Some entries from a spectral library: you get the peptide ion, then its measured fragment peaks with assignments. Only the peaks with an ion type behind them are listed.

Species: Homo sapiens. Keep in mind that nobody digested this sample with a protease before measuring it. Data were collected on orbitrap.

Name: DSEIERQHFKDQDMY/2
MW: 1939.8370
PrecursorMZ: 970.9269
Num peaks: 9
571.765 2 b9^2
684.318 4 y10^2
757.355 3 b12^2
880.382 4 b14^2
995.455 11 b8
1142.518 4 b9
1270.620 3 b10
1628.727 16 b13
1940.841 100 prec
Match probability: 99%

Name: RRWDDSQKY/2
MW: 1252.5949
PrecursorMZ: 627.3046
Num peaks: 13
136.076 1 imm Y
310.176 1 y2
525.267 2 y4
614.316 3 b4
618.300 2 prec-18^2
640.295 2 y5
712.319 1 b5-17
729.344 6 b5
927.406 2 b7-17
944.433 1 b7
1055.504 2 b8-17
1072.529 19 b8
1253.601 100 prec
Match probability: 99%

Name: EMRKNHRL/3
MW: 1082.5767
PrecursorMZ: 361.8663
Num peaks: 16
84.045 12 imm E-18
84.081 26 imm K-17
86.097 39 imm L/I
102.055 7 a1
110.072 11 imm H
132.102 4 y1
288.203 9 y2
425.260 40 y3
468.234 7 b7-17^2
527.275 4 b4-18
539.303 5 y4
823.498 15 y6
935.462 16 b7-17
952.484 100 b7
954.538 31 y7
1083.578 37 prec
Match probability: 99%